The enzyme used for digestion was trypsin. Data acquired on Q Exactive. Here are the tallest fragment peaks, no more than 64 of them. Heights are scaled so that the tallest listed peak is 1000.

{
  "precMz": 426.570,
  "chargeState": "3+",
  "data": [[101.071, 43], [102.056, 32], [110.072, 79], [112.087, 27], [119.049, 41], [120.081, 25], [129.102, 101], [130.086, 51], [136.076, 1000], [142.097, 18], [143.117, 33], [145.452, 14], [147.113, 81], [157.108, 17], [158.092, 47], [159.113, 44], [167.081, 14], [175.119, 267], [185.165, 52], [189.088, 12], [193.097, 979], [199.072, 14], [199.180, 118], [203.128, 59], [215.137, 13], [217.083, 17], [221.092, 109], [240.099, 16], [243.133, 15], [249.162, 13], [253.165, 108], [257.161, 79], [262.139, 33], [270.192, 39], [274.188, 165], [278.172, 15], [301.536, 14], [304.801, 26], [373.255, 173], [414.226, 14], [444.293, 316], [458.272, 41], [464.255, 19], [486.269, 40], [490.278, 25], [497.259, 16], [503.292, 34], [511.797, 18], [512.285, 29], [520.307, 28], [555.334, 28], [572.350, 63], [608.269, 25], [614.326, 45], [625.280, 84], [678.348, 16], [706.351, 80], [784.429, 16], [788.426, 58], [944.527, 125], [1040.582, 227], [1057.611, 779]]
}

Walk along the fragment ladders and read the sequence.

The precursor m/z of 426.570 at charge 3+ translates to a neutral mass of 1276.688 Da.

From the C-terminus, the y series, with water plus one proton (19.018) as its origin:
y1 175.119: +156.101 = R
y2 274.188: +99.069 = V
y3 373.255: +99.067 = V
y4 444.293: +71.038 = A
y5 572.350: +128.057 = Q
y7 788.426: +216.076 = a gap (could be C + L/I, or D + T, or E + S, in either order)
y8 944.527: +156.101 = R
y9 1057.611: +113.084 = L/I
Whole peptide (MH+) minus the last y ion: 220.08 = a gap (could be G + Y, in either order)

The b series is read from the N-terminus and starts from a proton (1.007):
b2 221.092: +220.085 = a gap (could be G + Y, in either order)
b4 490.278: +269.186 = a gap (could be L/I + R, in either order)
b6 706.351: +216.073 = a gap (could be D + T, or E + S, in either order)

Sequence with mass gaps: {220.085}LR{216.073}QAVVR. L = Leu or Ile.

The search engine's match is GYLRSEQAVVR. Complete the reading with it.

The gap of 220.085 is GY, calculated 220.085.
The gap of 216.073 is SE, calculated 216.075.
Whole peptide: calculated 1276.689 Da, measured 1276.688.

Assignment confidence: 0.99
What each peak is: Q immonium 101.07, E immonium 102.06, R-NH3 immonium 112.09, Y immonium 136.08, y1-H2O 157.11, y1-NH3 158.09, y1 175.12, int(SE-CO) 189.09, a2 193.10, int(SE-H2O) 199.07, int(SE) 217.08, b2 221.09, y2-NH3 257.16, int(LR) 270.19, y2 274.19, y3 373.26, y4 444.29, y8-NH3²⁺ 464.26, int(LRSE) 486.27, b4 490.28, y9-H2O²⁺ 520.31, y5 572.35, b6 706.35, y7 788.43, y8 944.53, y9-NH3 1040.58, y9 1057.61